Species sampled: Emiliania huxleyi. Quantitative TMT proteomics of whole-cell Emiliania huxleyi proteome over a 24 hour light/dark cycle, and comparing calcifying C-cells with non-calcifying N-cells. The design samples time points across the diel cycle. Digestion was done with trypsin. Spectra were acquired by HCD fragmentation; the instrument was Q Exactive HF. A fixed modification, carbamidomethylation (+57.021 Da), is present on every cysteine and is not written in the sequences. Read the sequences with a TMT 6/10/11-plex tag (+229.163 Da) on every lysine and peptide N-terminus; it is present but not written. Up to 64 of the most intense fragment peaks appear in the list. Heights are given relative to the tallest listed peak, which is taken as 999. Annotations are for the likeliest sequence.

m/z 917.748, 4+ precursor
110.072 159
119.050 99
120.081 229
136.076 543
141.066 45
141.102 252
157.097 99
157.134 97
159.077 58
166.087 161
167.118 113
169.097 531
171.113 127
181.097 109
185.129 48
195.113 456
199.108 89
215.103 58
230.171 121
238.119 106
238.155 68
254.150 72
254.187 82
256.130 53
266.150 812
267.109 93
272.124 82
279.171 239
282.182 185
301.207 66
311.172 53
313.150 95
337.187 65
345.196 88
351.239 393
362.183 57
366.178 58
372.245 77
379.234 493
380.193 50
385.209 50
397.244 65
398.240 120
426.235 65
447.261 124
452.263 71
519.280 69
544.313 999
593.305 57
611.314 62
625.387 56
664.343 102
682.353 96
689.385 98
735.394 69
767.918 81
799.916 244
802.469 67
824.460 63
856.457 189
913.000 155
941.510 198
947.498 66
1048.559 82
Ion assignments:
ion	m/z
y1 +F	166.09
y2 +I	279.17
y4 +PA	447.26
y5 +P	544.31
b1 +A	301.21
b2 +A	372.25
b3 +M(ox)	519.28
b5 +LG	689.39
b6 +I	802.47
b12²⁺	735.39
b13²⁺ +E	799.92
b14²⁺ +I	856.46
b15²⁺ +L	913.00
b16²⁺ +G	941.51
b18²⁺ +VD	1048.56
b5-CH4SO	625.39
PTG-H2O internal	238.12
PTG internal	256.13
APP internal	266.15
GVD internal	272.12
PAI internal	282.18
PTGG internal	313.15
AAPP internal	337.19
HEI-H2O internal	362.18
VHE internal	366.18
PPAI internal	379.23
HEI internal	380.19
LGVD internal	385.21
PTGGL internal	426.24
Imm-H	110.07
Imm-F	120.08
Imm-Y	136.08
intact tag	230.17
Candidates, best first:
1. AAM(ox)LGITGCLVHEILGVDALYPTGGLGGAAPPAIF 60%
2. AAM(ox)LGITGCLVHELLGVDALYPTGGLGGAAPPAIF 30%
Mass alone cannot separate the I and L versions.